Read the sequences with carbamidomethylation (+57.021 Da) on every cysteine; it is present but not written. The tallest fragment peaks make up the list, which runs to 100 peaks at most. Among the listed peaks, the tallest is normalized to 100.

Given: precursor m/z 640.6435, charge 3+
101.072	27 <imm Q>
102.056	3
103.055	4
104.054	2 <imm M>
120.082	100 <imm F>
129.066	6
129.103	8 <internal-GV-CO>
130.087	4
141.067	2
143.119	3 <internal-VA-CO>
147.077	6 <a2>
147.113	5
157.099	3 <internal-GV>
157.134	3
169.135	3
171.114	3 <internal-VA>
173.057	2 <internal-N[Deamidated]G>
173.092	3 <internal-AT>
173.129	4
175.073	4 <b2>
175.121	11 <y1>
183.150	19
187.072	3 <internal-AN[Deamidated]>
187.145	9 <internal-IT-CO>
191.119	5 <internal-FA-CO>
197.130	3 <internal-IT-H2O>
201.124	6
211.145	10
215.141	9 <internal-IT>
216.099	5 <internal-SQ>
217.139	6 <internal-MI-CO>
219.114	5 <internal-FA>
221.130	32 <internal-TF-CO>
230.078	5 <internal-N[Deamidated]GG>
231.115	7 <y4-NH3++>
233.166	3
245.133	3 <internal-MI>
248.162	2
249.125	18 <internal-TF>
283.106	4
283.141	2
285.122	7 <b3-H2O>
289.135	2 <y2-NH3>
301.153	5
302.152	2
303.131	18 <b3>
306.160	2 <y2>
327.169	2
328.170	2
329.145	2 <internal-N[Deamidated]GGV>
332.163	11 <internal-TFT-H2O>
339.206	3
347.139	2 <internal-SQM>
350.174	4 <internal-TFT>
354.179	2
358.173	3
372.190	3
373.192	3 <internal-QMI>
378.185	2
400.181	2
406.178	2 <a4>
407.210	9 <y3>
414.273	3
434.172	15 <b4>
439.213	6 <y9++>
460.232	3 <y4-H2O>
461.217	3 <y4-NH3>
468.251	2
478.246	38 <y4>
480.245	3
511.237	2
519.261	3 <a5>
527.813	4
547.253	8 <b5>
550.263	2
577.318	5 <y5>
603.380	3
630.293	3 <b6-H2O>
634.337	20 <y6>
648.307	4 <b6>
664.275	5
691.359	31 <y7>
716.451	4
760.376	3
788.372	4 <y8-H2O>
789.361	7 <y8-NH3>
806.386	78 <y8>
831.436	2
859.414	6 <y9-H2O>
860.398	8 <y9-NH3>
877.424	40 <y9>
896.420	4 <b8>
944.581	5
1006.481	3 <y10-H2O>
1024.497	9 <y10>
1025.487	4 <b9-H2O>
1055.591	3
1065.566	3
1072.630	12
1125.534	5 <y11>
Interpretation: SSQMITFTFAN[Deamidated]GGVATMR (99%)
Modified residues: deamidation on N11 | Precursor error: +8.8 ppm | Source protein: Phosphopentomutase (PGM2, Q96G03) | Taxon: Homo sapiens | Neutral mass: 1918.909 Da | Stretches of unproven order: none

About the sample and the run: Material from Homo sapiens was analysed. Conditions of this sample: method: Q Exactive, LC-MS/MS. Peptides were produced with trypsin as the protease. Precursors were fragmented using HCD.